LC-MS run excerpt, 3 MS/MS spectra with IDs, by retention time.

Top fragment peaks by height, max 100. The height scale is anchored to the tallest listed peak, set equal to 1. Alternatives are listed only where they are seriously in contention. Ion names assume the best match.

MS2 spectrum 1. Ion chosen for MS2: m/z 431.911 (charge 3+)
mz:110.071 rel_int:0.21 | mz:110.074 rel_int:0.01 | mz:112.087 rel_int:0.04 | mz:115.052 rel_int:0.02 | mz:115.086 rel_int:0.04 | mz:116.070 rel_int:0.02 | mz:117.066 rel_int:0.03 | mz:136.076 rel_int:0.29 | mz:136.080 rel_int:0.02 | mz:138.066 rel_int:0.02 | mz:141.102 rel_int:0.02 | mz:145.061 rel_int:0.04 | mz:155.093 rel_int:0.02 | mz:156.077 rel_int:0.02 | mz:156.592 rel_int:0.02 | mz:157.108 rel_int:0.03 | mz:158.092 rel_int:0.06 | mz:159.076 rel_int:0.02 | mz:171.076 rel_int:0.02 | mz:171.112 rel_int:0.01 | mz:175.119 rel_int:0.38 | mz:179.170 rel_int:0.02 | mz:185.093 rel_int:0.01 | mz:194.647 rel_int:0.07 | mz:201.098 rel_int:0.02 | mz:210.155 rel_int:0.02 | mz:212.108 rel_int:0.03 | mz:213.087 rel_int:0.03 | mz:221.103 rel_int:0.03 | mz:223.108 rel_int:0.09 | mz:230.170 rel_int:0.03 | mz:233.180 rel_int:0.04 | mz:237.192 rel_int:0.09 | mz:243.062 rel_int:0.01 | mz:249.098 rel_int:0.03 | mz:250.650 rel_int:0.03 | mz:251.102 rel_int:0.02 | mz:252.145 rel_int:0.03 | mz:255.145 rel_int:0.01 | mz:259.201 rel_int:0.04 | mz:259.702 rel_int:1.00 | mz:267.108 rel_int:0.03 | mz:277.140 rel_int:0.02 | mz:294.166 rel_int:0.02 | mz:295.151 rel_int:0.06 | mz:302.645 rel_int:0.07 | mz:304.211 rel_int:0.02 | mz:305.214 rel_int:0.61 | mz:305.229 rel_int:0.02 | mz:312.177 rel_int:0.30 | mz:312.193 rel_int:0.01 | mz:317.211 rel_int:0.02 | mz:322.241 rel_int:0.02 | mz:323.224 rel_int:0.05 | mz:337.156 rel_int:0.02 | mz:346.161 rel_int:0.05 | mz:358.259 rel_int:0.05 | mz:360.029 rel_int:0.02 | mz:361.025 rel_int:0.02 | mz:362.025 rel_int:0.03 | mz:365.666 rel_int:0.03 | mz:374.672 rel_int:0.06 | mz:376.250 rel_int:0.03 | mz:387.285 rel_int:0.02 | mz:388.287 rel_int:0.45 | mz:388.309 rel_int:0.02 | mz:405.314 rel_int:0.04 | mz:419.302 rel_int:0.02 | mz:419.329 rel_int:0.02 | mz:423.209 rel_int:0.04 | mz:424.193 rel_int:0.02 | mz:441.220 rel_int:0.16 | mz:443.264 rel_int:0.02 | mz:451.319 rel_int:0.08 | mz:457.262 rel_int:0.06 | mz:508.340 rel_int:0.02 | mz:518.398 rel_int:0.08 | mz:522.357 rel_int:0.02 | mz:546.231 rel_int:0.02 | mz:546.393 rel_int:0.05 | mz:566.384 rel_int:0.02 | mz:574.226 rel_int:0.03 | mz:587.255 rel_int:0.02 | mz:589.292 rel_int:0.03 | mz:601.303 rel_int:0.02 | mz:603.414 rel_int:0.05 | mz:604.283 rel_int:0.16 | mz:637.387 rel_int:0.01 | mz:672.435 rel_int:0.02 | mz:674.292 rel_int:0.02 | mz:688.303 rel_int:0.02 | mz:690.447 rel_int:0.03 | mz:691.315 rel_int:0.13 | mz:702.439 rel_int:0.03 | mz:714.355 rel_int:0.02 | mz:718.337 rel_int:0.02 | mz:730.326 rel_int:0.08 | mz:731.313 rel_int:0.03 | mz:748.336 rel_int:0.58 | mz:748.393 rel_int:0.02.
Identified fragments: 175.12 = y1 +R | 312.18 = y2 +H | 156.59 = y2^2+ | 441.22 = y3 +E | 604.28 = y4 +Y | 302.65 = y4^2+ | 691.32 = y5 +S | 346.16 = y5^2+ | 748.34 = y6 +G | 374.67 = y6^2+ | 546.39 = b2 +K(+304.21)L | 603.41 = b3 +G | 690.45 = b4 +S | 157.11 = y1-H2O | 158.09 = y1-NH3 | 294.17 = y2-H2O | 295.15 = y2-NH3 | 423.21 = y3-H2O | 424.19 = y3-NH3 | 212.11 = y3-H2O^2+ | 587.26 = y4-NH3 | 674.29 = y5-NH3 | 337.16 = y5-H2O^2+ | 730.33 = y6-H2O | 731.31 = y6-NH3 | 365.67 = y6-H2O^2+ | 672.44 = b4-H2O | 405.31 = a1 | 518.40 = a2 | 117.07 = int GS-CO | 145.06 = int GS | 171.11 = int LG | 223.11 = int SY-CO | 249.10 = int EH-H2O | 251.10 = int SY | 267.11 = int EH | 110.07 = imm. H | 112.09 = imm. R-NH3 | 136.08 = imm. Y | 305.21 = tag ion
Candidate: K(+304.21)LGSYEHR [probable, 90%]
Modified residues: a TMTpro tag on K1 | Calculated mass: 1292.7162 Da | Share of listed intensity explained: 57% | Cleavages seen: 6 of 7

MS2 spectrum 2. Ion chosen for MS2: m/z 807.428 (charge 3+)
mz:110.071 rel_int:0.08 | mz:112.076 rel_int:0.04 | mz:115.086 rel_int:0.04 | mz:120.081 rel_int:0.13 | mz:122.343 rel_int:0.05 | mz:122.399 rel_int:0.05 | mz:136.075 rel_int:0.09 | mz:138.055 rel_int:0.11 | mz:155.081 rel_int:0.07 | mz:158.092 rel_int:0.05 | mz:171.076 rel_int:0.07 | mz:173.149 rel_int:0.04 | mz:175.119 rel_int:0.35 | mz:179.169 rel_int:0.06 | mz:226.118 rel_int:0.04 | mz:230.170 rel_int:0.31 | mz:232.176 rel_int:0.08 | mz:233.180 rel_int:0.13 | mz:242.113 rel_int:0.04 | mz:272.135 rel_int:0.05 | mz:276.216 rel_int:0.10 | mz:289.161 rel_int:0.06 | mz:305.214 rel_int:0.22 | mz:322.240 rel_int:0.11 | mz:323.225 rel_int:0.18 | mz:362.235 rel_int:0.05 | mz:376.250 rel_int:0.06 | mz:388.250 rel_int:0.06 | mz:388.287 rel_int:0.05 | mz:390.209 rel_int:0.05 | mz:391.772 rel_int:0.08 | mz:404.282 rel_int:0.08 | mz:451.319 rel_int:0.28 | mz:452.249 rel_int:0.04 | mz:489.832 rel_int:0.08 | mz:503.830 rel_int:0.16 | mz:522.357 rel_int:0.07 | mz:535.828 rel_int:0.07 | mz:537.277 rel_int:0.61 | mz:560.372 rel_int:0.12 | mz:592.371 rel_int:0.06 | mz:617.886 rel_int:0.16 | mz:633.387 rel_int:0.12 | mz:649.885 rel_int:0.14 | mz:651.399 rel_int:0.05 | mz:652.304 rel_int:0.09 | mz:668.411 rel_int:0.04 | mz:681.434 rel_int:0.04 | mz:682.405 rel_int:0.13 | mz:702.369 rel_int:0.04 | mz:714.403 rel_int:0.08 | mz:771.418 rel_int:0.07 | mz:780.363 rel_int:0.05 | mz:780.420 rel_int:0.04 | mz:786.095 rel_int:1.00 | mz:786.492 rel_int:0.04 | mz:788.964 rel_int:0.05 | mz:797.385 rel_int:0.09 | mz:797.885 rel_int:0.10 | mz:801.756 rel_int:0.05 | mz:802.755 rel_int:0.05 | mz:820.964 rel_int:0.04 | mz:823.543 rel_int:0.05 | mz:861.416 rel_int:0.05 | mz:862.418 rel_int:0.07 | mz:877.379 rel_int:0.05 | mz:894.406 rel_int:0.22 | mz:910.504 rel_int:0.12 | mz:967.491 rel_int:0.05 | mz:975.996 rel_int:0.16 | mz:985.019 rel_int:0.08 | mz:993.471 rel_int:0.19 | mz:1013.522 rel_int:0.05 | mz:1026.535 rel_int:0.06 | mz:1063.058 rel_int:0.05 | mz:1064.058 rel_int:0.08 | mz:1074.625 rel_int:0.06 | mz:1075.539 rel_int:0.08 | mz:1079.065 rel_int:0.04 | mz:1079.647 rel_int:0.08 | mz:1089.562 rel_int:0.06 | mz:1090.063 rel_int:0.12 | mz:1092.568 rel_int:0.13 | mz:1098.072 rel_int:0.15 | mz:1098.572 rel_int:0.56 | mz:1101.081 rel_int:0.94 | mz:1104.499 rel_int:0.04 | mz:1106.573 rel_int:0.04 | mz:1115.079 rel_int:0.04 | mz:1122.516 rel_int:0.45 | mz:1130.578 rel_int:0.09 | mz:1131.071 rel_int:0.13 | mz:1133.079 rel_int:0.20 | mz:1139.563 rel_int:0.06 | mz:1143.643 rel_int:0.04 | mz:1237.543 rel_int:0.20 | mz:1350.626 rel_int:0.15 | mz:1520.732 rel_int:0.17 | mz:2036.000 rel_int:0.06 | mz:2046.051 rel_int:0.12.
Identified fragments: 175.12 = y1 +R | 289.16 = y2 +N | 390.21 = y3 +T | 537.28 = y4 +F | 652.30 = y5 +D | 780.36 = y6 +Q | 894.41 = y7 +N | 993.47 = y8 +V | 1122.52 = y9 +E | 1237.54 = y10 +D | 1350.63 = y11 +I | 1520.73 = y13 +GL | 535.83 = b4^2+ | 592.37 = b5^2+ +I | 649.89 = b6^2+ +D | 714.40 = b7^2+ +E | 820.96 = b9^2+ +VN | 158.09 = y1-NH3 | 272.14 = y2-NH3 | 877.38 = y7-NH3 | 1104.50 = y9-H2O | 1115.08 = b14-NH3^2+ | 801.76 = precursor-NH3^3+ | 120.08 = imm. F | 305.21 = tag ion
Candidate: (+304.21)-M(+31.99)K(+304.21)GLIDEVNQDFTNR [probable, 90%]
Modified residues: a TMTpro tag on the N-terminus, dioxidation on M1 and a TMTpro tag on K2 | Calculated mass: 2419.2663 Da | Share of listed intensity explained: 30% | Cleavages seen: 12 of 14

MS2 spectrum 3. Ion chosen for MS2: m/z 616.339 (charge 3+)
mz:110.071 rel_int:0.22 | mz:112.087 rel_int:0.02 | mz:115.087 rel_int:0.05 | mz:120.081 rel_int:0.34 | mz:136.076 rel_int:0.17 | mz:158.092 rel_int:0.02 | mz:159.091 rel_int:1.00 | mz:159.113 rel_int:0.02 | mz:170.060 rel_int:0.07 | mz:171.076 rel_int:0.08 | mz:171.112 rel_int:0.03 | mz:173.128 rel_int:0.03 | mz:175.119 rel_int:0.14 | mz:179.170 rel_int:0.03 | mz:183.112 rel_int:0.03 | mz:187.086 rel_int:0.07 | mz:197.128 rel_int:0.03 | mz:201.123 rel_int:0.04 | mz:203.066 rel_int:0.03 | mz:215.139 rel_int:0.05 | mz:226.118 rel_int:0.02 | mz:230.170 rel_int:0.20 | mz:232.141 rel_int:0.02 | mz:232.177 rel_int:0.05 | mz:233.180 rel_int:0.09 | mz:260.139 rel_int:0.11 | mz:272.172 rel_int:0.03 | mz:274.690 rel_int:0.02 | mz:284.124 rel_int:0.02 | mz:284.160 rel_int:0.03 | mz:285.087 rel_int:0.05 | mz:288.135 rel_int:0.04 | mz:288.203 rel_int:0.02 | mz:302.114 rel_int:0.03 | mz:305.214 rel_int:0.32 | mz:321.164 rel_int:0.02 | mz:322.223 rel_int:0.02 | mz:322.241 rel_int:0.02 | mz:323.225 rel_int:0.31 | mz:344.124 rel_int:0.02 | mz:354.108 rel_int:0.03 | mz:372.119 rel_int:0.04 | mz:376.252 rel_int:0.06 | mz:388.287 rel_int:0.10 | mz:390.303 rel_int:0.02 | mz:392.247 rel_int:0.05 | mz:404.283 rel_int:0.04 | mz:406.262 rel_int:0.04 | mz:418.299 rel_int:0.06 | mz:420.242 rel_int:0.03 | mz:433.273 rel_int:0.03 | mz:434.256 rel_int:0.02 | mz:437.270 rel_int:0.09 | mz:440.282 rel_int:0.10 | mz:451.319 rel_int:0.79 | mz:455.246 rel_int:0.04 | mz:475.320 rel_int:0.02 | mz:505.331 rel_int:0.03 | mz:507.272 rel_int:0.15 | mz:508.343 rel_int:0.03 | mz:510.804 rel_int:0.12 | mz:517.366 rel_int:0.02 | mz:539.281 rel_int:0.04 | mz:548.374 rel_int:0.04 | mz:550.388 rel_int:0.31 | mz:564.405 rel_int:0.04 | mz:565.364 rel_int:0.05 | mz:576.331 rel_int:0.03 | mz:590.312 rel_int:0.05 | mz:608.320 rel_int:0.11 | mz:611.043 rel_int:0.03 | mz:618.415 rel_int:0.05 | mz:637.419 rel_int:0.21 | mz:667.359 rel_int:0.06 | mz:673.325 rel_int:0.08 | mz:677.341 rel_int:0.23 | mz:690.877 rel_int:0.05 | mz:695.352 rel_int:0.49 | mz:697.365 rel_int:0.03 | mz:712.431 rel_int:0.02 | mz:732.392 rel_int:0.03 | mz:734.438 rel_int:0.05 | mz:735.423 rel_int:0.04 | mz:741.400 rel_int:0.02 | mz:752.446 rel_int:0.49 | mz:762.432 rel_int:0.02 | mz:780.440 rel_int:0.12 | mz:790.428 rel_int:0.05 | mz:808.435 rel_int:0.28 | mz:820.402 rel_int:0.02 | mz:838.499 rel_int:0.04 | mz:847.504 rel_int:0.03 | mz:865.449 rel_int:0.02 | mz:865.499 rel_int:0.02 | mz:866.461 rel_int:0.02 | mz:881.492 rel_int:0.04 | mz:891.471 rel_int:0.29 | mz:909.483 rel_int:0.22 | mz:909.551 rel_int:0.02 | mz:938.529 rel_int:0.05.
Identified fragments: 451.32 = y1 +K(+304.21) | 550.39 = y2 +V | 637.42 = y3 +S | 752.45 = y4 +N(+0.98) | 938.53 = y5 +W | 392.25 = b1 +(+304.21)-S | 507.27 = b2 +D | 608.32 = b3 +T | 695.35 = b4 +S | 808.44 = b5 +L | 909.48 = b6 +T | 734.44 = y4-H2O | 735.42 = y4-NH3 | 590.31 = b3-H2O | 677.34 = b4-H2O | 790.43 = b5-H2O | 891.47 = b6-H2O | 667.36 = a4 | 780.44 = a5 | 881.49 = a6 | 173.13 = int SL-CO | 183.11 = int SL-H2O | 197.13 = int LT-H2O | 201.12 = int SL | 203.07 = int N(+0.98)S | 215.14 = int LT | 260.14 = int TW-CO | 288.14 = int TW | 302.11 = int WN(+0.98) | 159.09 = imm. W | 305.21 = tag ion
Candidate: (+304.21)-SDTSLTWN(+0.98)SVK(+304.21) [probable, 90%]
Modified residues: a TMTpro tag on the N-terminus, deamidation on N8 and a TMTpro tag on K11 | Calculated mass: 1845.9969 Da | Share of listed intensity explained: 60% | Cleavages seen: 10 of 10

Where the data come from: The material is from Homo sapiens. Digestion was done with trypsin. MS2 spectra: HCD, acquired on Orbitrap Exploris 480.